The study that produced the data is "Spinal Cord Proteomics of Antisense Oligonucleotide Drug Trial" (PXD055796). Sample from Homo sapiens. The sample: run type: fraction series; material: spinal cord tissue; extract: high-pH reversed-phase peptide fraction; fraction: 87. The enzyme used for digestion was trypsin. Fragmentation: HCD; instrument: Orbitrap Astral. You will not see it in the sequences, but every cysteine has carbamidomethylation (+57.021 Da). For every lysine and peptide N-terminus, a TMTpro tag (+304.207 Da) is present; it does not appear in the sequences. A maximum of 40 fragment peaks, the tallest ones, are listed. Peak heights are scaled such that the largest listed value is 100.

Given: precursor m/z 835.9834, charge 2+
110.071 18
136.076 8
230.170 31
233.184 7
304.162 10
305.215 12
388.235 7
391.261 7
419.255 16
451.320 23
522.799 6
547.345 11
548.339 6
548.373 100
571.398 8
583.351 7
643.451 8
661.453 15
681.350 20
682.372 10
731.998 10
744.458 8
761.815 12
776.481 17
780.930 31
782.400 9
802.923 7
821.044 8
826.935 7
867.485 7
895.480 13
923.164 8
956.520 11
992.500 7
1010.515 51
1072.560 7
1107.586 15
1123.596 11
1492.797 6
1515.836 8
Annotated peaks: y1 at 451.320; y2 at 548.373; y3 at 661.453; y4 at 776.481; b1 at 419.255; b3 at 681.350; b4 at 782.400; b5 at 895.480; b6 at 1010.515; b7 at 1123.596; b6-H2O at 992.500; a1 at 391.261; a5 at 867.485; cleaved tag at 305.215
Sequence: NFDTLDLPK (99%)
Formula: C64[13C]14H125N13[15N]4O22; Monoisotopic mass: 1669.9536 Da; Error: -0.8 ppm; Share of listed intensity explained: 53%; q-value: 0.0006; Protein: Splicing regulator ARVCF (ARVCF, O00192); Measured neutral mass: 1669.952 Da; Order not shown by the fragments: F2-D3